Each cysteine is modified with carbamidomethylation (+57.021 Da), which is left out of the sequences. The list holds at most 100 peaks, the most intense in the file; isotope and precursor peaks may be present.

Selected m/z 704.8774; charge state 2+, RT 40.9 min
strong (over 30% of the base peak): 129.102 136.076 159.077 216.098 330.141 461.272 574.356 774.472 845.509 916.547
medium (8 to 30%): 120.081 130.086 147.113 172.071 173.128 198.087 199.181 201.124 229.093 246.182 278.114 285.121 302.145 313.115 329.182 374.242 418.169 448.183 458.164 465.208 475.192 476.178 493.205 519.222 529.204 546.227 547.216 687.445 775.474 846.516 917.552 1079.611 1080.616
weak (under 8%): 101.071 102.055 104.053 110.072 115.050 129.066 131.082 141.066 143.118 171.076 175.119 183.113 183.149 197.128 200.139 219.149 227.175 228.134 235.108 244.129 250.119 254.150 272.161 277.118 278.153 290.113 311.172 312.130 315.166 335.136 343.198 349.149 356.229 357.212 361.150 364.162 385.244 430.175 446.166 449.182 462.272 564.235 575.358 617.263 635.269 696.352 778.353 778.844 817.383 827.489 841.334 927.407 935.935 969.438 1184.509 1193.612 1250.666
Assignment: TGGNYAASILSQVK [confident]
Chemical formula: C61H101N17O21
Error: +3.2 ppm
Bonds covered: 12 of 13
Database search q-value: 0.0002
Source protein: Branched-chain-amino-acid aminotransferase (ilvE, B0M927)
Taxon: Anaerostipes caccae
Order not shown by the fragments: T1-G2
Fragment annotation:
ion	m/z
imm(Q)	101.071
GG internal	115.050
y1-18	129.102
y1-17	130.086
a2	131.082
imm(Y)	136.076
b2-18	141.066
y1	147.113
b2	159.077
GN internal	172.071
SI-28 internal	173.128
SI-18 internal	183.113
b3-18	198.087
IL-28 internal	199.181
QV-28 internal	200.139
SI internal	201.124
b3	216.098
IL internal	227.175
QV internal	228.134
GGN internal	229.093
YA internal	235.108
y2	246.182
NY-28 internal	250.119
ASI-18 internal	254.150
ASI internal	272.161
NY internal	278.114
a4	302.145
LSQ-18 internal	311.172
b4-18	312.130
b4-17	313.115
SQV internal	315.166
LSQ internal	329.182
b4	330.141
GNY internal	335.136
AASI internal	343.198
NYA internal	349.149
y3-18	356.229
y3-17	357.212
y3	374.242
ASIL internal	385.244
y4	461.272
y4 isotope	462.272
a5	465.208
b5-18	475.192
b5-17	476.178
b5	493.205
b6-18	546.227
b6-17	547.216
y5	574.356
y5 isotope	575.358
b7-18	617.263
y6	687.445
y7	774.472
y7 isotope	775.474
b9-18	817.383
y8	845.509
y8 isotope	846.516
y9	916.547
y9 isotope	917.552
y10	1079.611
y10 isotope	1080.616
y12	1250.666

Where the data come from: Species listed for the study: Anaerostipes caccae and Pseudoramibacter alactolyticus. Recorded for this sample: material: cells; time: mid-exponential phase. The peptides result from digestion with trypsin. The mass spectrometer used was Q Exactive, with HCD as the fragmentation method.